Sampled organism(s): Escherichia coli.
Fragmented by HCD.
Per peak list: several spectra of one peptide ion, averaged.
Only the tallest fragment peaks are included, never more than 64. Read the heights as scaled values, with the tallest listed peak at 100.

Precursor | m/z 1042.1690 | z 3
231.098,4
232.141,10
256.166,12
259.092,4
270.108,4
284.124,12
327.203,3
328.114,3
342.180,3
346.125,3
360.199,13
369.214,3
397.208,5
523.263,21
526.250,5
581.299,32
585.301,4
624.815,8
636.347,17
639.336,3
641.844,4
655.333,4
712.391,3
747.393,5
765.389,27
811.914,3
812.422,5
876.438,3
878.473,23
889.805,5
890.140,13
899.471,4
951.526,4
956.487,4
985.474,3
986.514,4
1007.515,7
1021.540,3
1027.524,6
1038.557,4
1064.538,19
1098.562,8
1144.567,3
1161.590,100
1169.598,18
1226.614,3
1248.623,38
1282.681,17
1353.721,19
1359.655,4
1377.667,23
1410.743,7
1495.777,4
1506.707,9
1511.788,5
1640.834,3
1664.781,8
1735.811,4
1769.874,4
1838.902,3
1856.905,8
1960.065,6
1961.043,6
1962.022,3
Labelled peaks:
- 232.141: y(2)+ +GR
- 360.199: y(3)+ +Q
- 523.263: y(4)+ +Y
- 636.347: y(5)+ +L
- 765.389: y(6)+ +E
- 878.473: y(7)+ +I
- 1007.515: y(8)+ +E
- 1064.538: y(9)+ +G
- 1161.590: y(10)+ +P
- 581.299: y(10)++
- 1248.623: y(11)+ +S
- 624.815: y(11)++
- 1377.667: y(12)+ +E
- 1506.707: y(13)+ +E
- 1664.781: y(15)+ +GT
- 1735.811: y(16)+ +A
- 256.166: b(3)+ +IAA
- 585.301: b(6)+ +GAS[+114.0429]
- 1144.567: y(10)-NH3+
- 1359.655: y(12)-H2O+
- 231.098: TE internal
- 259.092: EE internal
- 284.124: PGE internal
- 328.114: EES-H2O internal
- 346.125: EES internal
- 397.208: PGEI internal
- 526.250: PGEIE internal
- 639.336: PGEIEL internal
ID: IAAGAS[+114.0429]AVMVGSM[+15.9949]LAGTEESPGEIELYQGR
Posterior probability: 0.55
Close rivals: IAAGAS[+114.0429]AVM[+15.9949]VGSMLAGTEESPGEIELYQGR, probability 0.45
Species: Escherichia coli